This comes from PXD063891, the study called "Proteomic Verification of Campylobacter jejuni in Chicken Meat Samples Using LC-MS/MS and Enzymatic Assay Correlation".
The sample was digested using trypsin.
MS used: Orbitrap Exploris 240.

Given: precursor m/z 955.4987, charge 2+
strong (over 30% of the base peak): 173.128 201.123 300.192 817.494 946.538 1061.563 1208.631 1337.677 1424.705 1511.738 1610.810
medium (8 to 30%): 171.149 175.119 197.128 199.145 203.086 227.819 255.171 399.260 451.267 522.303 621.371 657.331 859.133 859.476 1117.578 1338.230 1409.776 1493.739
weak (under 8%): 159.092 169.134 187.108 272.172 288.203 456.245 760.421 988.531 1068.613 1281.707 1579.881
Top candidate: SLVVSSEFDEPVVAYLR
Probability correct: 99%
Precursor error: -0.2 ppm; Intensity explained: 82%; Backbone bonds with an ion: 14 of 16; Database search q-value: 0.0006
Matched peaks:
1511.738	y13
300.192	b3
201.123	b2
817.494	y7
1208.631	y10
1061.563	y9
1424.705	y12
946.538	y8
173.128	a2
1337.677	y11
1610.810	y14
175.119	y1
522.303	y4
399.260	b4
621.371	y5
171.149	int VV-CO
1493.739	y13-H2O
197.128	int PV
451.267	y3
199.145	int VV
187.108	int VS
169.134	int PV-CO
288.203	y2